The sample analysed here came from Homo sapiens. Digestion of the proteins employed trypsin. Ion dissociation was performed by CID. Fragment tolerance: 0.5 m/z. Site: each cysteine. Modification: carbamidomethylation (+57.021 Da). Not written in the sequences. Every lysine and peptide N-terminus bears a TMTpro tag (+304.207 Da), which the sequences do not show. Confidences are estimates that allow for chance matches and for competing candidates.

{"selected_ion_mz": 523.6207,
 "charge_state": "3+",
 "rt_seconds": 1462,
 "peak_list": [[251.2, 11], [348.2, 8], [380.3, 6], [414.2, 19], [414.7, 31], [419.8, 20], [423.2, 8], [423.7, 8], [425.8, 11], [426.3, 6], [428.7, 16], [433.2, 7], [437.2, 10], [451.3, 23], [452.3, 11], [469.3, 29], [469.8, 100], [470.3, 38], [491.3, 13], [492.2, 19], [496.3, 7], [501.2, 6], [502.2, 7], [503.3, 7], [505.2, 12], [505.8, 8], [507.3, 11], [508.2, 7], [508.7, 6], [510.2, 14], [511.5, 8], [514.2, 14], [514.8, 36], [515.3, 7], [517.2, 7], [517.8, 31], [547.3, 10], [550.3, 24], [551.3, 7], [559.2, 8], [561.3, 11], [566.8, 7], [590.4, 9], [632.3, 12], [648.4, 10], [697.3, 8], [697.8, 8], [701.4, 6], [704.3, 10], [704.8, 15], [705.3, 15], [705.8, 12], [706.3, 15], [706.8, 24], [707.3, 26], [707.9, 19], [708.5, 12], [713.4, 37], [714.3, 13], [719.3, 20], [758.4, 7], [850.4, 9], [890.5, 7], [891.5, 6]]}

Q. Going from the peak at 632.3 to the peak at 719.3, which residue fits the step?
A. The step is 87.0; serine (S) has residue mass 87.0 and matches it.

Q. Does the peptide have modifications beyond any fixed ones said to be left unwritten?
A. No, nothing to report.

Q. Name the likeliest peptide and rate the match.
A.
  QQASHYLYVR (confidence 0.99)

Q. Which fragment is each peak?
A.
- y6 2+, 425.8
- b5 2+, 428.7
- b1, 433.2
- y3, 437.2
- y7 2+, 469.3
- b6-H2O 2+, 501.2
- y8 2+, 505.2
- b6 2+, 510.2
- p-H2O 3+, 517.8
- y4, 550.3
- y4 13C, 551.3
- b2, 561.3
- b7 2+, 566.8
- b3, 632.3
- b8 2+, 648.4
- b9 2+, 697.8
- b4-H2O, 701.4
- y5, 713.4
- y5 13C, 714.3
- b4, 719.3
- y6, 850.4

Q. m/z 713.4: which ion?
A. mz=713.4; ion=y5; description=the last 5 residues (YLYVR), charge 1+